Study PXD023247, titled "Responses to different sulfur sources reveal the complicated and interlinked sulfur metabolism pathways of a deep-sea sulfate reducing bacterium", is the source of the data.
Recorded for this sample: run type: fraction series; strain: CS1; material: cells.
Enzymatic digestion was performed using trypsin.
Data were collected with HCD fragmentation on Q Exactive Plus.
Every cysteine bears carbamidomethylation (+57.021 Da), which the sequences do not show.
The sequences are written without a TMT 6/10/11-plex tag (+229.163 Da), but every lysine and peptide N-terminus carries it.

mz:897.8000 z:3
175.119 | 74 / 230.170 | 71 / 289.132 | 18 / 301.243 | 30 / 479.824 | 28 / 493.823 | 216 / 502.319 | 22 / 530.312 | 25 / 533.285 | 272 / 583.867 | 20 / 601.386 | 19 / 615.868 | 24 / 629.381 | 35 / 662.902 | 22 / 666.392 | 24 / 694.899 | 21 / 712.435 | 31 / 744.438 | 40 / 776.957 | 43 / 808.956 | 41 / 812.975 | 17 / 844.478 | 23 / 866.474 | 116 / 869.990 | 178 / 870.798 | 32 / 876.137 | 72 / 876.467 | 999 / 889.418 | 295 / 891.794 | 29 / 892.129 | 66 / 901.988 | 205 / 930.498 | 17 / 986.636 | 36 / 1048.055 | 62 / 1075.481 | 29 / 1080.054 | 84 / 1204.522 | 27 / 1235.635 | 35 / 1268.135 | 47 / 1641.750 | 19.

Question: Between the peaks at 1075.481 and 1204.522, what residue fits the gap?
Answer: The peaks are 129.041 apart, matching glutamate (E) with residue mass 129.043.

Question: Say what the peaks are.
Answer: 175.119: y1 +R, 533.285: y5, 889.418: y9, 1075.481: y11 +AD, 1204.522: y12 +E, 530.312: b4, 629.381: b5 +V, 986.636: b6 +K, 493.823: b6++, 615.868: b8++ +PM[Oxidation], 666.392: b9++ +T, 694.899: b10++ +G, 744.438: b11++ +V, 808.956: b12++ +E, 844.478: b13++ +A, 901.988: b14++ +D, 930.498: b15++ +G, 1080.054: b18++ +PSD, 289.132: y2-NH3, 1641.750: y17-CH4SO, 502.319: a4, 601.386: a5, 876.467: p-CH4SO+++, 891.794: p-H2O+++, 892.129: p-NH3+++, 230.170: cleaved tag

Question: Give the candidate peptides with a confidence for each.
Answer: GGSVVKPM[Oxidation]TGVEADGPSDAGVMR, 0.98

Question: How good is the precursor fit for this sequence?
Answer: Expected m/z 897.7997; deviation +0.3 ppm.

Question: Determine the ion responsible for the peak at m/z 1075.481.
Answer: That peak, m/z 1075.481, is y11: the last 11 residues (ADGPSDAGVMR), charge 1+.